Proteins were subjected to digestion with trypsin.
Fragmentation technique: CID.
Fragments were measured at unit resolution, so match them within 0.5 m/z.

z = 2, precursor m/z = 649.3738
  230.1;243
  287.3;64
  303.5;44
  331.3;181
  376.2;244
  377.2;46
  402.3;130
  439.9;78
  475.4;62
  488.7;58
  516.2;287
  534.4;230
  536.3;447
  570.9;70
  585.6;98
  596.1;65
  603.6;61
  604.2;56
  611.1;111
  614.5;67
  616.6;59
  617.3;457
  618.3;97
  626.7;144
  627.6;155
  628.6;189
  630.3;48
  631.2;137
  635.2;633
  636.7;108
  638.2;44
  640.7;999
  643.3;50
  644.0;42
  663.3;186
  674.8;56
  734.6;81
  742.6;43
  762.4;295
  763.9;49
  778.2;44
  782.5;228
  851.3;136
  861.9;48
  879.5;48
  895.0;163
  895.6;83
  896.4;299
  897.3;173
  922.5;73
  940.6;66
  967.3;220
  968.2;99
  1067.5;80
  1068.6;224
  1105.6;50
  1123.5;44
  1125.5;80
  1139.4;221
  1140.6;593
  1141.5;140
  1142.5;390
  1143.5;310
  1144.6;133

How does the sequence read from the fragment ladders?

The neutral mass is 1296.733 Da for the 2+ precursor at m/z 649.3738.

y series read C-terminus first; origin at water plus a proton (19.018):
y1 376.2: +357.2 = K(+229.16)
y2 536.3: +160.1 = C(+57.02)
y3 635.2: +98.9 = V
y4 782.5: +147.3 = F
y5 896.4: +113.9 = N
y6 967.3: +70.9 = A
Final y -> MH+: 330.4 = T with the terminal +229.16

We read the b series from the N-terminus, starting from a proton (1.007):
b1 331.3: +330.3 = T with the terminal +229.16
b2 402.3: +71.0 = A
b3 516.2: +113.9 = N
b4 663.3: +147.1 = F
b5 762.4: +99.1 = V
b6 922.5: +160.1 = C(+57.02)
Remaining mass between the last b ion and MH+ - H2O: 357.2 = K(+229.16)

Matched peptide: (tmt)-TANFVC(cam)K(tmt). Calculated mass: 1296.727 Da.

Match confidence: 99%
Identified fragments:
640.7 → p-H2O 2+
635.2 → y3
617.3 → y3-H2O
536.3 → y2
896.4 → y5
762.4 → b5
516.2 → b3
376.2 → y1
782.5 → y4
967.3 → y6
663.3 → b4
331.3 → b1
897.3 → y5 iso1
402.3 → b2
968.2 → y6 iso1
618.3 → y3-H2O iso1
922.5 → b6
879.5 → y5-NH3
377.2 → y1 iso1